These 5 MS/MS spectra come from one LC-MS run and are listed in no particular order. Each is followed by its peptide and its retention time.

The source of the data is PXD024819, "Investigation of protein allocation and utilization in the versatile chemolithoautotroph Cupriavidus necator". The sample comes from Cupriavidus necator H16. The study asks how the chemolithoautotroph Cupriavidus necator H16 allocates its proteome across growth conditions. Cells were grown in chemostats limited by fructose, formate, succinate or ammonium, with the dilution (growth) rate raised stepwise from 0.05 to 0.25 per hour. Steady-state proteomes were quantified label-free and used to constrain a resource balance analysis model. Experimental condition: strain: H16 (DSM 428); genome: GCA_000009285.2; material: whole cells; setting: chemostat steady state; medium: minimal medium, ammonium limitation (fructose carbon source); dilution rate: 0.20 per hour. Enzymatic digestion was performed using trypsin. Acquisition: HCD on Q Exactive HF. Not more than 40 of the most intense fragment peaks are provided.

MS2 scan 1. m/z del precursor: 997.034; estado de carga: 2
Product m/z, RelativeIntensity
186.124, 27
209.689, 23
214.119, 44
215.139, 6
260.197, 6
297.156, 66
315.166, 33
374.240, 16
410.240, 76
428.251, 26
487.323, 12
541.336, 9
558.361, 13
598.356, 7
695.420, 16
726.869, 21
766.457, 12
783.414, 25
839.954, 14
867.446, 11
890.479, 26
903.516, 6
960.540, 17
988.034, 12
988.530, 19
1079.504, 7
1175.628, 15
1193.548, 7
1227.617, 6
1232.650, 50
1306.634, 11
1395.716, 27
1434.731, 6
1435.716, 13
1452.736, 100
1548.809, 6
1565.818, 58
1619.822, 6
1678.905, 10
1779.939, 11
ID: NVTIIGYGSQGHAHALNLK
Conf.: 0.99
Fragment assignments:
260.197: y2
374.240: y3
487.323: y4
558.361: y5
695.420: y6
766.457: y7
903.516: y8
960.540: y9
1175.628: y11
1232.650: y12
1395.716: y13
1452.736: y14
726.869: y14 2+
1565.818: y15
783.414: y15 2+
1678.905: y16
839.954: y16 2+
1779.939: y17
890.479: y17 2+
214.119: b2
315.166: b3
428.251: b4
541.336: b5
598.356: b6
1227.617: b12
1435.716: b14
1619.822: b16
867.446: b17 2+
1434.731: y14-H2O
297.156: b3-H2O
410.240: b4-H2O
186.124: a2
988.034: p-H2O 2+
988.530: p-NH3 2+
215.139: TI internal
tR = 32.4 min

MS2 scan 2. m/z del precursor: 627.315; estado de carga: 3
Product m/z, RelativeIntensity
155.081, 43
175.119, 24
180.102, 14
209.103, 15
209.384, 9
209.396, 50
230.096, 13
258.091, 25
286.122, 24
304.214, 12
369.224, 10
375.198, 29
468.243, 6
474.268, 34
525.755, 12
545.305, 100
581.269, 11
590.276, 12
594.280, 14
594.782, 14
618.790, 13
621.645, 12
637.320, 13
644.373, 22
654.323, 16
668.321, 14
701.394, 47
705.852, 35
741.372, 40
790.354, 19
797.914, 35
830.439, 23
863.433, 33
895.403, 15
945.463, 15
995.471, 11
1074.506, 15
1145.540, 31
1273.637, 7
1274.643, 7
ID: GPMLAHKAEDEGVAVAER
Conf.: 0.99
Fragment assignments:
175.119: y1
375.198: y3
474.268: y4
545.305: y5
644.373: y6
701.394: y7
830.439: y8
945.463: y9
1074.506: y10
1145.540: y11
1273.637: y12
637.320: y12 2+
705.852: y13 2+
741.372: y14 2+
797.914: y15 2+
863.433: y16 2+
155.081: b2
286.122: b3
468.243: b9 2+
525.755: b10 2+
590.276: b11 2+
618.790: b12 2+
668.321: b13 2+
581.269: b11-H2O 2+
621.645: p-NH3 3+
209.103: AH internal
1274.643: y12 iso1
tR = 25.2 min

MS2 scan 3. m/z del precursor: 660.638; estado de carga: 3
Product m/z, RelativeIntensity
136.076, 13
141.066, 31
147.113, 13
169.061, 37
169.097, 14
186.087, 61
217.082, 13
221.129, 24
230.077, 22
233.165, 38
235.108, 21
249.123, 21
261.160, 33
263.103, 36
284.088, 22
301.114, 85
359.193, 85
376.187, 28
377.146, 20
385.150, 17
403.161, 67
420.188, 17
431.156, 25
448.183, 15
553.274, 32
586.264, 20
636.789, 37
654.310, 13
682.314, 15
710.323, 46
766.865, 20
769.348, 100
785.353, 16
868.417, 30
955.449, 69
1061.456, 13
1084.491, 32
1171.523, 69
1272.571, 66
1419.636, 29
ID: ANDFLFTSESVSEGHPDK
Conf.: 0.99
Fragment assignments:
147.113: y1
359.193: y3
553.274: y5
682.314: y6
769.348: y7
868.417: y8
955.449: y9
1084.491: y10
1171.523: y11
586.264: y11 2+
1272.571: y12
636.789: y12 2+
1419.636: y13
710.323: y13 2+
766.865: y14 2+
186.087: b2
301.114: b3
448.183: b4
169.061: b2-NH3
284.088: b3-NH3
431.156: b4-NH3
420.188: a4
217.082: SE internal
221.129: FT-CO internal
230.077: ND internal
233.165: FL-CO internal
235.108: DF-CO internal
249.123: FT internal
261.160: FL internal
263.103: DF internal
376.187: DFL internal
377.146: NDF internal
tR = 38.7 min

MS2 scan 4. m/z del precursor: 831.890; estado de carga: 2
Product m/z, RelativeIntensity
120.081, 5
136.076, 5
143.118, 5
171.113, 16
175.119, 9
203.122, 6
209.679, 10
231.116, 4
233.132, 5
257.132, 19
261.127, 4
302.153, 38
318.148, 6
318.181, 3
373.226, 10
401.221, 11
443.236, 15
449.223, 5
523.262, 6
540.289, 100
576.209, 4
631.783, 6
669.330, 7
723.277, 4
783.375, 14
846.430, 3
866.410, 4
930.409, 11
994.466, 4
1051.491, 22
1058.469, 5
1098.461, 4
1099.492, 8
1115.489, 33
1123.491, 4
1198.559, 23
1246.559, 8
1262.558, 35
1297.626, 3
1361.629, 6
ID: VAMVFGQM[Oxidation]NEPPGNR
Conf.: 0.99
Fragment assignments:
175.119: y1
443.236: y4
540.289: y5
669.330: y6
783.375: y7
930.409: y8
1058.469: y9
1115.489: y10
1262.558: y11
631.783: y11 2+
1361.629: y12
171.113: b2
302.153: b3
401.221: b4
1123.491: b10
523.262: y5-NH3
866.410: y8-CH4SO
994.466: y9-CH4SO
1051.491: y10-CH4SO
1098.461: y10-NH3
1198.559: y11-CH4SO
1297.626: y12-CH4SO
143.118: a2
373.226: a4
203.122: MV-CO internal
231.116: MV internal
449.223: AMVF internal
120.081: imm F
tR = 35.5 min

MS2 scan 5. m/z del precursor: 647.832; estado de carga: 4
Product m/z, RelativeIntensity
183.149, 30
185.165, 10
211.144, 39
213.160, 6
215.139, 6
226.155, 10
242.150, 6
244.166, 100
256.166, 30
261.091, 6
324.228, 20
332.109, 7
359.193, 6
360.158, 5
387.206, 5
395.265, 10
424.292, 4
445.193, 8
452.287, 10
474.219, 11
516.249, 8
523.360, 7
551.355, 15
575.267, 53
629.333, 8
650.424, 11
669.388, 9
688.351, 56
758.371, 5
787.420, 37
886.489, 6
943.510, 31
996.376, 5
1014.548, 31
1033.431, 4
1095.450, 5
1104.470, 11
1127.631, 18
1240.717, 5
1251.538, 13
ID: GVVMELEDC[Carbamidomethyl]AFPLLAGVVITDDPK
Conf.: 0.99
Fragment assignments:
244.166: y2
359.193: y3
474.219: y4
575.267: y5
688.351: y6
787.420: y7
886.489: y8
943.510: y9
1014.548: y10
1127.631: y11
1240.717: y12
669.388: y13 2+
256.166: b3
387.206: b4
516.249: b5
629.333: b6
758.371: b7
1033.431: b9
1104.470: b10
1251.538: b11
226.155: y2-H2O
183.149: PL-CO internal
185.165: VI-CO internal
211.144: PL internal
213.160: VI internal
215.139: IT internal
242.150: LAG internal
261.091: ME internal
324.228: PLL internal
332.109: TDD internal
360.158: VME internal
395.265: PLLA internal
445.193: ITDD internal
452.287: PLLAG internal
551.355: PLLAGV internal
tR = 74.8 min